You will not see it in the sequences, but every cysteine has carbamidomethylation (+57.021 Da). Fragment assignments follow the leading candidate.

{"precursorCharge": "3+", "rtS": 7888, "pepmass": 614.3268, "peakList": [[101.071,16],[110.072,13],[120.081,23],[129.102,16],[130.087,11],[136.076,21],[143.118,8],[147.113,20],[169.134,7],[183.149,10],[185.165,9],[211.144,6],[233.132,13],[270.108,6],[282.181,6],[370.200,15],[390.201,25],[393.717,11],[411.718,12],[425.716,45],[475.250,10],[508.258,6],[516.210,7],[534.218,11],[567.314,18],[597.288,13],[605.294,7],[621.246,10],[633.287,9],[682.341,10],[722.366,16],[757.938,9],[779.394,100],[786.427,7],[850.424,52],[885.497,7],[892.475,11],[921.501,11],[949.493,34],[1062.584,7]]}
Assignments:
| m/z | ion |
|---|---|
| 147.11 | y1 |
| 567.31 | y5 |
| 682.34 | y6 |
| 779.39 | y7 |
| 390.20 | y7^2 |
| 892.48 | y8 |
| 722.37 | b6 |
| 850.42 | b7 |
| 425.72 | b7^2 |
| 949.49 | b8 |
| 475.25 | b8^2 |
| 1062.58 | b9 |
| 129.10 | y1-H2O |
| 130.09 | y1-NH3 |
| 786.43 | b7-CH4SO |
| 885.50 | b8-CH4SO |
| 233.13 | a2 |
| 921.50 | a8 |
| 183.15 | int(LP-CO) |
| 211.14 | int(LP) |
| 270.11 | int(PDG) |
| 534.22 | int(PDGTY) |
| 633.29 | int(PDGTYV) |
| 101.07 | imm(Q) |
| 120.08 | imm(F) |
| 136.08 | imm(Y) |
Potential peptides:
#1 M[Oxidation]LSRFAQVLPDGTYVK	90%
Modifications: oxidation on M1
Monoisotopic mass: 1839.9553 Da
Precursor mass error: +1.8 ppm
Backbone bonds with an ion: 7 of 15
Protein: Peroxisomal acyl-coenzyme A oxidase 2 (ACOX2, Q99424)
Residues the ladder does not order: M1-A6, G12-V15

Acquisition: The biological source of the sample is Homo sapiens. Spectra were acquired by HCD fragmentation.